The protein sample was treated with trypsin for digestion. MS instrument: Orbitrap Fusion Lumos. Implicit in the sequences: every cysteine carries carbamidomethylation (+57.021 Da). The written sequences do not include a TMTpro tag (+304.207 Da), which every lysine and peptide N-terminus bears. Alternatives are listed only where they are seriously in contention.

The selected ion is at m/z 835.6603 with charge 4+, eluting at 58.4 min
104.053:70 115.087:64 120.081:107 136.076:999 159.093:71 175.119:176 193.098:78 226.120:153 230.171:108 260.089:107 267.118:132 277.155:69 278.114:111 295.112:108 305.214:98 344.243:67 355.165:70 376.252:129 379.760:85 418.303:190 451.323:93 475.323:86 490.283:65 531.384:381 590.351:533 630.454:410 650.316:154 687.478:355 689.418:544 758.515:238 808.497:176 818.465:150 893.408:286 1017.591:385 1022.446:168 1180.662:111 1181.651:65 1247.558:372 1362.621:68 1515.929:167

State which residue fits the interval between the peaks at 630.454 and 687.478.
Difference 57.024, in line with glycine (G) (residue mass 57.021).

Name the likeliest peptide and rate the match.
#1 LLVGASDGYLYMYNLDPQEGGECALMR | 0.99

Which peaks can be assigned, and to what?
104.053: immonium M; 136.076: immonium Y; 175.119: y1; 226.120: internal PQ; 260.089: internal SDG; 267.118: internal YM-CO; 277.155: internal YL; 278.114: internal YN; 295.112: internal YM; 355.165: internal PQE; 418.303: b1; 490.283: y4; 531.384: b2; 630.454: b3; 650.316: y5; 687.478: b4; 758.515: b5; 893.408: y8; 1017.591: b8; 1022.446: y9; 1180.662: b9; 1247.558: y11

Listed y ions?
y1, y4, y5, y8, y9 and y11.

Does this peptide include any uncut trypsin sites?
Count: 0.

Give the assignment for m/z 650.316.
The m/z 650.316 peak is y5, meaning the last 5 residues (CALMR), charge 1+.